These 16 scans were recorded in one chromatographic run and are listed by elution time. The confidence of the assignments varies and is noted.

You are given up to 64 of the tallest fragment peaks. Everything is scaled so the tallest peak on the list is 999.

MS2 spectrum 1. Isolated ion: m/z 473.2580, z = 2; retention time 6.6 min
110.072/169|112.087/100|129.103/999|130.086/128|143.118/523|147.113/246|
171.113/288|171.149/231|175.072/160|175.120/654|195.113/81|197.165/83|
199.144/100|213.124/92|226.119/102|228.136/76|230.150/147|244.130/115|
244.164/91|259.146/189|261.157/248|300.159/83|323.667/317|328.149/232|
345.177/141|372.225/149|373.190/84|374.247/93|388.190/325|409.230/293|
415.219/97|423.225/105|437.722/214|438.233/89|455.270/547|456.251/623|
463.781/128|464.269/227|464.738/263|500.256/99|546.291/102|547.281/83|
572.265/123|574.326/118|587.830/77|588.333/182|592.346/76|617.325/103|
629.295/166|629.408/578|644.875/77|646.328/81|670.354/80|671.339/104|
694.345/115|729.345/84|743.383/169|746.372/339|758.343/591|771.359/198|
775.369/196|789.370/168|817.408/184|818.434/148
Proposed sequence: KAQEDVQK
Confidence: fairly confident, 90%
Monoisotopic mass: 944.4927 Da
Error: +9.2 ppm
Matched intensity: 19%
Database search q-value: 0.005
Protein: Ribosome-recycling factor (frr, Q72DQ9)
Residues: 156-163
Precursor neutral mass: 944.501 Da
Annotated peaks:
ion	m/z
y(1)	147.113
y(6)	746.372
y(7)	817.408
b(5)	572.265
b(6)	671.339
y(1)-18	129.103
y(1)-17	130.086
y(6)-17	729.345
prec-17^2	464.738

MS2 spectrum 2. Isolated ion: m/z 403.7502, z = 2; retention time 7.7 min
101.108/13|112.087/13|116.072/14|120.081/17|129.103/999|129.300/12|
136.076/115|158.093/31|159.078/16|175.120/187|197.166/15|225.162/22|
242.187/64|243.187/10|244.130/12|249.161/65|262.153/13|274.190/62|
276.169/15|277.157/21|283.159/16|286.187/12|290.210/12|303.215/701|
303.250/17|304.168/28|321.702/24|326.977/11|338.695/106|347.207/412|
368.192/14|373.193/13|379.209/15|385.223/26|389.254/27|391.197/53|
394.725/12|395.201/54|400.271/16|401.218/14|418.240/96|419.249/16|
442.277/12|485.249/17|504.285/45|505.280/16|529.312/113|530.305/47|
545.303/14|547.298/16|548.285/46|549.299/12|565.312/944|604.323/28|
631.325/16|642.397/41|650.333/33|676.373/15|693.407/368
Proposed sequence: no confident match
Precursor neutral mass: 805.486 Da

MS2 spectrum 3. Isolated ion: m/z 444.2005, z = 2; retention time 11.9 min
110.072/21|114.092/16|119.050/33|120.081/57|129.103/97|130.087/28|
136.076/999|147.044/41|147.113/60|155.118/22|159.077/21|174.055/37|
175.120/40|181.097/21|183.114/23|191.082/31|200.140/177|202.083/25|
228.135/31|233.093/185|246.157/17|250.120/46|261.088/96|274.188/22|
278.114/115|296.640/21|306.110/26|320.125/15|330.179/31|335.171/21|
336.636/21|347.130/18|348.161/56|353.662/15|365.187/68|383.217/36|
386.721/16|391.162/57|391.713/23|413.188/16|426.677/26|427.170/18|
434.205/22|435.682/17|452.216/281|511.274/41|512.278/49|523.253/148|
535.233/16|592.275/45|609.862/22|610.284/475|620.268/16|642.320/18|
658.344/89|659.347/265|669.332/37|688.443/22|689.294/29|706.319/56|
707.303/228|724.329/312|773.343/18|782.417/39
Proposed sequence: no confident match
Precursor neutral mass: 886.386 Da

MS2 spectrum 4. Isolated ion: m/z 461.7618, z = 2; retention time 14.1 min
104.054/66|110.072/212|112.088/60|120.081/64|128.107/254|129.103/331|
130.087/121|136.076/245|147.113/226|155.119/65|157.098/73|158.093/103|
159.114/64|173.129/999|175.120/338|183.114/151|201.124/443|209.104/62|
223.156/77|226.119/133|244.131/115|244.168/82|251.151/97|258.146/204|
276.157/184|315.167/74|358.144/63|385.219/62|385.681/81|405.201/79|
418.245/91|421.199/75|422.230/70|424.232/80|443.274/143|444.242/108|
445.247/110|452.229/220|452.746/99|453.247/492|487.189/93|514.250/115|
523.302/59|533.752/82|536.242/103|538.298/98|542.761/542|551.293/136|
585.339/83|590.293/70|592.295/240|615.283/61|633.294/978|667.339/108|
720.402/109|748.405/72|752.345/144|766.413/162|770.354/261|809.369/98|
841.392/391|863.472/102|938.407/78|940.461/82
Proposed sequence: unidentified
Precursor neutral mass: 921.509 Da
Some peaks fit a peptide that may have been co-isolated: VTVGSVAHPMEEK (3+, m/z 461.91): y(1) 147.113, b(2) 201.124, y(2) 276.157, b(5) 444.242, y(4) 536.242, y(5) 633.294, y(6) 770.354, y(7) 841.392, y(8) 940.461

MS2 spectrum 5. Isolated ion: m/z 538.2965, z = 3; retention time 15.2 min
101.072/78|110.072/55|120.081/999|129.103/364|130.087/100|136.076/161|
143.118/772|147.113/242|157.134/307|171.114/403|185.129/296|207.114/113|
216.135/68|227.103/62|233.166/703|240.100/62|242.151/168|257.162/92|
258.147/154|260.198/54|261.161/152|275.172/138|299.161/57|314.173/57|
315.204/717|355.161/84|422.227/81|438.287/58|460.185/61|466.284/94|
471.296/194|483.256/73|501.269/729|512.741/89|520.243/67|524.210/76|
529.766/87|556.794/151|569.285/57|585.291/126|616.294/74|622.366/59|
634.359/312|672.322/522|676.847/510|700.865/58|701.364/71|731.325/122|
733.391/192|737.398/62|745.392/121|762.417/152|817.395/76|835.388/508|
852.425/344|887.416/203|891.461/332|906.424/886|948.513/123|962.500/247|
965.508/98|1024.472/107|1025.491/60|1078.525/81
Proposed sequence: not identified
Precursor neutral mass: 1611.868 Da
Some peaks fit a peptide that may have been co-isolated: FLSKLHGVDDPEQK (3+, m/z 538.28): y(1) 147.113, b(2) 261.161, y(2) 275.172, y(4) 501.269, y(5) 616.294, y(6) 731.325, y(8) 887.416, y(9) 1024.472

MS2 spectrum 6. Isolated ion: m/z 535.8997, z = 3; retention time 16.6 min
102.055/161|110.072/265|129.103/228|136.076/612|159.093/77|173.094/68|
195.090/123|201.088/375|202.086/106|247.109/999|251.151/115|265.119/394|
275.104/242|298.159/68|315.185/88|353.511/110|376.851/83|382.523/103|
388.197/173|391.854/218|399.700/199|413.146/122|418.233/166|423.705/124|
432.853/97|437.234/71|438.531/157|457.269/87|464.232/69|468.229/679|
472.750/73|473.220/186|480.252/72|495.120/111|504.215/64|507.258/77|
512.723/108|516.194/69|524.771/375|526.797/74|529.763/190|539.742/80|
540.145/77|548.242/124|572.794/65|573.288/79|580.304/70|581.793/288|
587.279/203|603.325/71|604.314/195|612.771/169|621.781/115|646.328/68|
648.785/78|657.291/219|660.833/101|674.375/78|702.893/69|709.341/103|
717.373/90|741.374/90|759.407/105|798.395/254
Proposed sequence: no confident match
Precursor neutral mass: 1604.677 Da

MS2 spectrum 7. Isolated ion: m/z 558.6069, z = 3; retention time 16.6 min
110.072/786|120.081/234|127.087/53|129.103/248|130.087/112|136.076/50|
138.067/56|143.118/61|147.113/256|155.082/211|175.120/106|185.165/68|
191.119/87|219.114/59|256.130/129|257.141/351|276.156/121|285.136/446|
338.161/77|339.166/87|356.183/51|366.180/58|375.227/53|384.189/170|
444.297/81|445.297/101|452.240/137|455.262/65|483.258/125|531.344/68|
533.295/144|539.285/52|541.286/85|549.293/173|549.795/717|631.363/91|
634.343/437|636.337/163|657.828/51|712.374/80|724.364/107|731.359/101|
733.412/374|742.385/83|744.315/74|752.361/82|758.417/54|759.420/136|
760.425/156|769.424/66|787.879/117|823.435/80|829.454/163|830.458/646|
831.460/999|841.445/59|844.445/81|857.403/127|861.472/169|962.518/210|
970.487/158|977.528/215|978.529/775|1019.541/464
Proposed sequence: FAYKNDGQNPSASFK
Confidence: leaning, 70%
Other candidates: none of these (doubtful, 30%)
Precursor neutral mass: 1672.799 Da
Annotated peaks:
ion	m/z
y(1)	147.113
y(5)	539.285
y(6)	636.337
b(2)	219.114
y(1)-18	129.103
y(1)-17	130.087
a(2)	191.119
imm(F)	120.081
imm(Y)	136.076

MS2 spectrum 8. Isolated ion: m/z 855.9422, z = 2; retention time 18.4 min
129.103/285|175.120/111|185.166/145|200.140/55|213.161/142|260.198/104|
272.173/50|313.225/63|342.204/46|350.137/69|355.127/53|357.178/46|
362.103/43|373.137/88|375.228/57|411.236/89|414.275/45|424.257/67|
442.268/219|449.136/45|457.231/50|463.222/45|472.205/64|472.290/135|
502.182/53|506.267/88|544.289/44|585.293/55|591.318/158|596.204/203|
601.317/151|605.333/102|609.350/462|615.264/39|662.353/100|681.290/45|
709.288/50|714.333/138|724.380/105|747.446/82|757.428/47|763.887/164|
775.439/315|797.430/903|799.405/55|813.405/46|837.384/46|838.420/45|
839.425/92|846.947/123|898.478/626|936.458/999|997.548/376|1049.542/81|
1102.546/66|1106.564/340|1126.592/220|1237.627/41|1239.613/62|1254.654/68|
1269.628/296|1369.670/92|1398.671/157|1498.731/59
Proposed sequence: unidentified
Precursor neutral mass: 1709.870 Da
Some peaks fit a peptide that may have been co-isolated: LAKEYGIPDDHPSLR (2+, m/z 855.95): y(1) 175.120, b(3) 313.225, b(4) 442.268, y(4) 472.290, b(5) 605.333, y(5) 609.350, b(6) 662.353, b(7) 775.439, y(8) 936.458, y(9) 1049.542, b(10) 1102.546, y(10) 1106.564, y(11) 1269.628, y(12) 1398.671

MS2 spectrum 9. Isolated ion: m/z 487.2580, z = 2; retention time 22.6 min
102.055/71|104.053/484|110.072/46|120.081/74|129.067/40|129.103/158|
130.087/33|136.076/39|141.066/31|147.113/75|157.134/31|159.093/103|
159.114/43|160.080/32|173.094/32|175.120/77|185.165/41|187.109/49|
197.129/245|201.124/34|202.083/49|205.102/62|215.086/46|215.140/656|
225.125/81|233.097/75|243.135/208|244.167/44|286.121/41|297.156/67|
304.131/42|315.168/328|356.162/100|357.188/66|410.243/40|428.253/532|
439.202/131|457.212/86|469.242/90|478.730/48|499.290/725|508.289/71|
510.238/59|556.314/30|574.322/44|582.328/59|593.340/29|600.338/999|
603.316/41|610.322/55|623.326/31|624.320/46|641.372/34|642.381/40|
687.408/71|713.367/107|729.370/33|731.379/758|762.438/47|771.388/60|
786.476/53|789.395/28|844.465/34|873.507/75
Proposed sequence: no reliable match
Precursor neutral mass: 972.501 Da

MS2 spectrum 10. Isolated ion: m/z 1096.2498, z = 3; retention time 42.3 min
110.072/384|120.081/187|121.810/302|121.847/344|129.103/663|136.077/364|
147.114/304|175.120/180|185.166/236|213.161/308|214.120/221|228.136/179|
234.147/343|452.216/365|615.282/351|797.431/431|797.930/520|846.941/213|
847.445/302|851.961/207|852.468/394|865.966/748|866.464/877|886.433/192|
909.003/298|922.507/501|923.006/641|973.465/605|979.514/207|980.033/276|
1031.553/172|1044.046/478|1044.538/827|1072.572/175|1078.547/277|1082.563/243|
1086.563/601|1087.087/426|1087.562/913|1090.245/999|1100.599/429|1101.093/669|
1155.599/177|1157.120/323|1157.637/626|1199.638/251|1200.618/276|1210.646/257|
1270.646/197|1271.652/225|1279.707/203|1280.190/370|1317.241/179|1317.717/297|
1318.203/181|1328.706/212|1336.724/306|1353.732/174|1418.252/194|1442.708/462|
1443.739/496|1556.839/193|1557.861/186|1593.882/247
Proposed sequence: not identified
Precursor neutral mass: 3285.728 Da

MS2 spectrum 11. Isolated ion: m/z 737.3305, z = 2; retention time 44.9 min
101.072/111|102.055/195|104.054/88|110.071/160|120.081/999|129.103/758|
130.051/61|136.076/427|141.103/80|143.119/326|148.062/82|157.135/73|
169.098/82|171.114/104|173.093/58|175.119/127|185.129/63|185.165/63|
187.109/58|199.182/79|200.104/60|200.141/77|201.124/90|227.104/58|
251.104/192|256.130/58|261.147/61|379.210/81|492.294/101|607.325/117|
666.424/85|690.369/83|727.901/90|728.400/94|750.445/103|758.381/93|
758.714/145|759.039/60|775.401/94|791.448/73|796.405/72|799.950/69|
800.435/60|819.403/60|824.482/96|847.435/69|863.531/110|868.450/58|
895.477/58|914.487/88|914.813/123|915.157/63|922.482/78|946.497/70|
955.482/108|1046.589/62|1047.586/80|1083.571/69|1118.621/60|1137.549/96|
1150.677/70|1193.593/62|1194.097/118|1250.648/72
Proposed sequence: none found
Precursor neutral mass: 1472.646 Da

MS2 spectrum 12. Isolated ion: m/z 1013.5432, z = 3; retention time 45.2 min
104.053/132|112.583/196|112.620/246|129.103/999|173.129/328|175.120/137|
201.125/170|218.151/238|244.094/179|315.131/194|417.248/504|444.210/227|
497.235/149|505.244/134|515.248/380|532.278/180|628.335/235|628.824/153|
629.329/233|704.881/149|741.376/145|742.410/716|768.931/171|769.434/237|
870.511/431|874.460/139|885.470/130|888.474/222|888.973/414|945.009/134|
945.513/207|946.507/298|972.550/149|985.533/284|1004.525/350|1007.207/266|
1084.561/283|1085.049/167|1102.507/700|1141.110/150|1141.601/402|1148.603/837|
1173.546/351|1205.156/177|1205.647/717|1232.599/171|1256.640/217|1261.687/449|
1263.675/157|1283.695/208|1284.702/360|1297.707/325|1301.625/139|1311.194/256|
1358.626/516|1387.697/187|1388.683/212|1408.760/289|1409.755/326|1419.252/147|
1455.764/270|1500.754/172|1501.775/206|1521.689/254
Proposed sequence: unknown
Precursor neutral mass: 3037.608 Da
Some peaks fit a peptide that may have been co-isolated: TFANAYGQAPEFFEFMR (2+, m/z 1013.47): y(1) 175.120, b(5) 505.244, y(8) 1102.507, y(9) 1173.546, y(11) 1358.626, y(12) 1521.689

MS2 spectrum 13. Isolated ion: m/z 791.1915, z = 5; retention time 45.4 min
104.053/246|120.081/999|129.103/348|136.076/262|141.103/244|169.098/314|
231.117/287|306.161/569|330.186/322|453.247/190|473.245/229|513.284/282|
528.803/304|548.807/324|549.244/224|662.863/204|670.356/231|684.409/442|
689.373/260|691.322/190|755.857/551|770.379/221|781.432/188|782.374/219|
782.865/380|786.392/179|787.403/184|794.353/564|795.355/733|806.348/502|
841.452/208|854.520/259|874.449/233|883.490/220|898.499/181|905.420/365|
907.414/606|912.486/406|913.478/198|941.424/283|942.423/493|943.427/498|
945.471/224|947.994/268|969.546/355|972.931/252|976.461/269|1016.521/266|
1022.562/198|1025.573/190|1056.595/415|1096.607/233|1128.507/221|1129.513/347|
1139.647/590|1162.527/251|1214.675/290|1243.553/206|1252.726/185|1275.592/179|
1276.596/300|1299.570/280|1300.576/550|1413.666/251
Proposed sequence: not identified
Precursor neutral mass: 3950.921 Da
Some peaks fit a peptide that may have been co-isolated: AALGKGDDLALALDAAVDAAGEGMR (3+, m/z 791.08): y(2) 306.161, y(5) 549.244, y(7) 691.322, y(8) 806.348, y(9) 905.420, b(12) 1096.607, y(13) 1275.592

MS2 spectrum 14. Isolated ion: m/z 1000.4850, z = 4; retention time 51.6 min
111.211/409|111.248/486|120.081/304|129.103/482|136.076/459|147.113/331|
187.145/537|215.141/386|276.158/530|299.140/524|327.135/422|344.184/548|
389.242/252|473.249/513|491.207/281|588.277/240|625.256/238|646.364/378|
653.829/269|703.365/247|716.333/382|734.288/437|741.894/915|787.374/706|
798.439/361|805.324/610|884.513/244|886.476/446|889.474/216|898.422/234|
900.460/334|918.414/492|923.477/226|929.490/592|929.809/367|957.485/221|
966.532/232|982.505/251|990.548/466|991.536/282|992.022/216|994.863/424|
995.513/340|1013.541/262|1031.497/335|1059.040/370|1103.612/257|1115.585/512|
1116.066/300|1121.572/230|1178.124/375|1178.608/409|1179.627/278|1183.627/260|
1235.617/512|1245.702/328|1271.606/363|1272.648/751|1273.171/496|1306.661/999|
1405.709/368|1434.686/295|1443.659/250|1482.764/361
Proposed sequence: no peptide assigned
Precursor neutral mass: 3997.911 Da
Some peaks fit a peptide that may have been co-isolated: TIELGEKLDPSIADIVANTMKDWAIEK (3+, m/z 1000.87): y(1) 147.113, b(2) 215.141, y(2) 276.158, b(3) 344.184, y(3) 389.242, b(8) 884.513, y(7) 889.474, y(9) 1121.572, b(11) 1183.627, y(10) 1235.617, y(12) 1405.709, b(14) 1482.764

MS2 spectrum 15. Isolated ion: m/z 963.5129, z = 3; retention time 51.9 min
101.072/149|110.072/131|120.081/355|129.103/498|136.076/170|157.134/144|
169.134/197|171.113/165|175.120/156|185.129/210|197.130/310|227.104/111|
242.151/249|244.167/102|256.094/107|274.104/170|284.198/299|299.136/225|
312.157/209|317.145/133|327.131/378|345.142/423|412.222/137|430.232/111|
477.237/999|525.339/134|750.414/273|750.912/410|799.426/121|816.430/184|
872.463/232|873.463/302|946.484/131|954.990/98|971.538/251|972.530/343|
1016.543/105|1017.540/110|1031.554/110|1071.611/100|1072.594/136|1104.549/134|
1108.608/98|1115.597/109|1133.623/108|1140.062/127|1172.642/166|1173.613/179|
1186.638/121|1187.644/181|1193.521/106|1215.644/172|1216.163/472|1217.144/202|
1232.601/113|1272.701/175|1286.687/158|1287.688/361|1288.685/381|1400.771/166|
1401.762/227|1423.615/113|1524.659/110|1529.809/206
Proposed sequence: unidentified
Precursor neutral mass: 2887.517 Da

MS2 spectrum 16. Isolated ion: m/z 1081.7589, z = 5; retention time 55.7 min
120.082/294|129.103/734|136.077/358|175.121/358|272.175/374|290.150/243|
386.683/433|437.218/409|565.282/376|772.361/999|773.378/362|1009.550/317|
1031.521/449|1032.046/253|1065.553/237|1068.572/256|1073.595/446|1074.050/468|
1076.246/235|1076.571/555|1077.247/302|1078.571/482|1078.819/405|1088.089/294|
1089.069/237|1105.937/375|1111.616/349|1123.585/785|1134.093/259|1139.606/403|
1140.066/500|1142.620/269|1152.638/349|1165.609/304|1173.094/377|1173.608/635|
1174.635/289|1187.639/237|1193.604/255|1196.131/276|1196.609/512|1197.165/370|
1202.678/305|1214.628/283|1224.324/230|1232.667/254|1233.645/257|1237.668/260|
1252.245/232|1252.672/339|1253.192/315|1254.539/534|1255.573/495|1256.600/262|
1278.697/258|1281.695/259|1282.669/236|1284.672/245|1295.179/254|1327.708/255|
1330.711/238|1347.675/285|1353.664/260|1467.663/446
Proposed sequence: not identified
Precursor neutral mass: 5403.758 Da

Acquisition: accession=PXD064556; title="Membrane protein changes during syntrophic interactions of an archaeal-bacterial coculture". The study covers Nitratidesulfovibrio vulgaris str. Hildenborough and Methanococcus maripaludis S2. Stationary-phase cells pelleted, washed, sonicated in Tris; 100 µg protein reduced, alkylated and trypsin-digested by protein aggregation capture; peptides analysed by EASY nanoLC1000 with Orbitrap Exploris 480 MS/MS, label-free. Experimental condition: material: whole cells; medium: CCMA medium, anaerobic, 37 °C; time: stationary phase. Cleaved with trypsin. The peptide ions were fragmented by HCD; the mass spectrometer was Orbitrap Exploris 480.